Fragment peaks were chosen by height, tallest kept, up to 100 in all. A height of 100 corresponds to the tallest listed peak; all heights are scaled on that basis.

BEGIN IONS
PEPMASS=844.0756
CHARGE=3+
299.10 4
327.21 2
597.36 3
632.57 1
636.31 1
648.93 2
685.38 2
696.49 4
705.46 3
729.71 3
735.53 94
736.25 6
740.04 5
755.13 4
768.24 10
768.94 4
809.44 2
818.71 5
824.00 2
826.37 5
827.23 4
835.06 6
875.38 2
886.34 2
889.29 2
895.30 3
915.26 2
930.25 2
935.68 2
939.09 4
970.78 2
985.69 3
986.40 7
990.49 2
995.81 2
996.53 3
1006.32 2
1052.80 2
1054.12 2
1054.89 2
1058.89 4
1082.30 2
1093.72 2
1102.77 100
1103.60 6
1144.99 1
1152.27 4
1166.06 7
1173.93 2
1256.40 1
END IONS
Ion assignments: 327.21 -> b2, 597.36 -> y5, 696.49 -> y6, 735.53 -> y19 3+, 809.44 -> y14-H2O 2+, 818.71 -> y14 2+, 895.30 -> b7, 939.09 -> y16 2+, 1102.77 -> y19 2+
Proposed sequence: YYPDDQISDHPEQFVVGEIIR[Label:13C(6)15N(4)]
Confidence: confident, 99%
Close rivals: nothing close
Share of listed intensity explained: 63%
Bonds covered: 5 of 20
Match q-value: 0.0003
From protein: GTPase Era (era, A6QHB0)
Residues: 176-196
Organism: Staphylococcus aureus
Stretches of unproven order: P3-D5, Q6-I7, S8-V15, G17-R21

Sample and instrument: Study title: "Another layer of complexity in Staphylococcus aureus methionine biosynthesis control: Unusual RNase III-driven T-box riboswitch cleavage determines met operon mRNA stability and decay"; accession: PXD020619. The sample was prepared from Staphylococcus aureus subsp. aureus str. Newman. Glass-bead lysis, TCEP reduction, iodoacetamide alkylation, tryptic in-solution digest, C18 ZipTip desalting; nanoLC (20 cm C18, 180 min acetonitrile gradient) on Orbitrap Elite/Velos Pro, full scan at 60,000 resolution, top-20 CID MS/MS in ion trap. Digestion: trypsin. The fragment scans are low resolution (about ±0.5 m/z).